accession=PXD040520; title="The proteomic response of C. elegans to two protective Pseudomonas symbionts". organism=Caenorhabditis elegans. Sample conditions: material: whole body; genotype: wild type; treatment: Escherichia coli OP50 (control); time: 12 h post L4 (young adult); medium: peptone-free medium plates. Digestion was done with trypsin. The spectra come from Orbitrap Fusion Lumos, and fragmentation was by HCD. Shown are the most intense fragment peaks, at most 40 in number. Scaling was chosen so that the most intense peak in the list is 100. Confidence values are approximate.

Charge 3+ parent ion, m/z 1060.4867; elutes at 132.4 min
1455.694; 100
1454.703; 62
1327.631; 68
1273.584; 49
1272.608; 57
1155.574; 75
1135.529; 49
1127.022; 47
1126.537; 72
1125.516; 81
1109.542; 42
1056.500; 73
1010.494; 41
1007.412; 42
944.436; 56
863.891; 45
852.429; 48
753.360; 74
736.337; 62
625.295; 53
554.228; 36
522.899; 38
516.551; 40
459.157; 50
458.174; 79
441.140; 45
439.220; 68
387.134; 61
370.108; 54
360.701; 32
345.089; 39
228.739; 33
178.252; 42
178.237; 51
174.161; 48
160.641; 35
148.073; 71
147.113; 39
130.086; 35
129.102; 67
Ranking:
1. VGLNFLDHC(+57.02)VGNQPDLQM(+15.99)DSAVQWYEK - 85%
2. something unlisted - 15%
Mods: carbamidomethylation on C9 and oxidation on M18
Molecular formula: C139H207N37O45S2
Monoisotopic mass: 3178.4488 Da
From protein: 4-hydroxyphenylpyruvate dioxygenase (hpd-1, Q22633)
Precursor neutral mass: 3178.438 Da
Order taken from the database: V1-C9, G11-Q13, P14-M18, S20-A21, Y25-E26
Peak identities:
  147.113 y1 +K
  439.220 y3 +YE
  625.295 y4 +W
  753.360 y5 +Q
  852.429 y6 +V
  1010.494 y8 +SA
  1125.516 y9 +D
  1056.500 b9
  1155.574 b10 +V
  1454.703 b13 +GNQ
  130.086 y1-NH3
  736.337 y5-NH3
  129.102 a2
  1455.694 b13 M+1